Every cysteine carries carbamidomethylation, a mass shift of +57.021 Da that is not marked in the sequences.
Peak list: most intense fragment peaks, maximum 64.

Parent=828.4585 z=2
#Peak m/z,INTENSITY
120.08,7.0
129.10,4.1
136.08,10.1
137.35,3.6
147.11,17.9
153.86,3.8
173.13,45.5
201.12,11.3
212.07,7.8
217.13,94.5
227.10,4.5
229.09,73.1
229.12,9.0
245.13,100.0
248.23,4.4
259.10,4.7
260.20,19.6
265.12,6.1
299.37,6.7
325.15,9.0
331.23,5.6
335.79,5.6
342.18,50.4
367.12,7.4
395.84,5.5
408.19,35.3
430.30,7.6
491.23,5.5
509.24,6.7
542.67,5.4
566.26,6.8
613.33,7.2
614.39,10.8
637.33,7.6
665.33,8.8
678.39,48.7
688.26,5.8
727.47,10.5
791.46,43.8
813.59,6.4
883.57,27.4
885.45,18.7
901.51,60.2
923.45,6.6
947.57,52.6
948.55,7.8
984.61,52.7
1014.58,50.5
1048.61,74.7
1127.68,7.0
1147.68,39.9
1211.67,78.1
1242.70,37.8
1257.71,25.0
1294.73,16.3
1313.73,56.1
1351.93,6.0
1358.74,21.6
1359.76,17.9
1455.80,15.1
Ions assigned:
120.08	Imm-F
129.10	y1-H2O
136.08	Imm-Y
147.11	y1
173.13	a2
201.12	b2
260.20	y2
408.19	int. PFY
509.24	int. PFYT
566.26	int. PFYTG
614.39	y6-CH4SO
665.33	int. PFYTGV
678.39	y6
727.47	y7-CH4SO
791.46	y7
947.57	y9
984.61	y10-CH4SO
1048.61	y10
1147.68	y11-CH4SO
1211.67	y11
1358.74	y12
1455.80	y13
Candidates, best first:
- SIPFYTGVLGM(+15.99)TLLK	99%
Modifications: oxidation on M11 | Molecular formula: C78H126N16O21S | Calculated monoisotopic mass: 1654.9004 Da | Source protein: Lactoylglutathione lyase (LOC113505124, A0A7E5WTH5) | Location: 40-54 | Species: Trichoplusia ni

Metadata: The study covers Spodoptera frugiperda and Trichoplusia ni. Sample conditions: strain: High Five; material: cells; extract: tryptic peptides, high pH reversed-phase prefractionated; method: MaxQuant Andromeda peak list, HCD FTMS. Protein digestion was performed with trypsin. The software merged each recognised isotope cluster into one peak at charge 1.